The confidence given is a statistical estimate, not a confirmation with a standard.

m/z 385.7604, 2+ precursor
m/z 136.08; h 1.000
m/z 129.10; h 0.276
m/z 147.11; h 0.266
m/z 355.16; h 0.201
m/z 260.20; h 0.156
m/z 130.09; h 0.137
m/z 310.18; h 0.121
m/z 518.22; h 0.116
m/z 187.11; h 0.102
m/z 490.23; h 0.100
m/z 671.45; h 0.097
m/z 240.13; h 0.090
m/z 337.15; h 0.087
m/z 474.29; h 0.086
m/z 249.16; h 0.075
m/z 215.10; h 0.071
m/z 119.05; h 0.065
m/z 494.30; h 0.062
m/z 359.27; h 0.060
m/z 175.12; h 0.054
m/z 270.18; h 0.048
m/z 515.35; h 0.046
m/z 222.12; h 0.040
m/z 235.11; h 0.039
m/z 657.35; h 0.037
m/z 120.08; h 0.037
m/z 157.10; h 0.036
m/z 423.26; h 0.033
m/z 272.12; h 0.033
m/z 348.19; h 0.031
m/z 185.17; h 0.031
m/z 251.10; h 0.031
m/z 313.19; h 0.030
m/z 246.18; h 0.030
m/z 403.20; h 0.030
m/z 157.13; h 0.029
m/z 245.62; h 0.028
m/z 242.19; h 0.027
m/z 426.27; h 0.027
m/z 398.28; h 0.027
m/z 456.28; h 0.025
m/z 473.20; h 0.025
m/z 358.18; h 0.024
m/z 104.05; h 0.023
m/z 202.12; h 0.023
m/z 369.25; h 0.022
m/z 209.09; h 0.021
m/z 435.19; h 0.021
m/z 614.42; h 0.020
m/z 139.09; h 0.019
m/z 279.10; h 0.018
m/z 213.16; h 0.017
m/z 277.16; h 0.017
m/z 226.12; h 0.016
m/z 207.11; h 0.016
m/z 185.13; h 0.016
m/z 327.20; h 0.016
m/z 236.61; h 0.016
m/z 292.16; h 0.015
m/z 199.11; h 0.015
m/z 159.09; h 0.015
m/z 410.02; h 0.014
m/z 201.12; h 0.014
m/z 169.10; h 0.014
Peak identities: 147.11 is y1 +K, 246.18 is y2 +V, 359.27 is y3 +L, 515.35 is y5 +GV, 614.42 is y6 +V, 671.45 is y7 +G, 157.10 is b2 +VG, 313.19 is b4 +VG, 130.09 is y1-NH3, 139.09 is b2-H2O, 129.10 is a2, 270.18 is internal-GVL, 369.25 is internal-VGVL
Plausible peptides:
  VGVGVLVK	99%
Modifications: none; Chemical formula: C36H67N9O9; Calculated mass: 769.5062 Da; Precursor mass error: +0.1 ppm; Intensity explained: 25%; Protein match: Nudix hydrolase domain-containing protein (DPMN_110388, A0A9D4KCH7); Location: 13-20; Neutral mass: 769.506 Da

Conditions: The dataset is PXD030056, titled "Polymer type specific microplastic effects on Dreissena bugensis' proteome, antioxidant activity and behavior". The sample derives from Dreissena rostriformis bugensis. Recorded for this sample: material: digestive gland. The peptides come from proteins digested with trypsin. The experiment used Q Exactive HF-X as its mass spectrometer.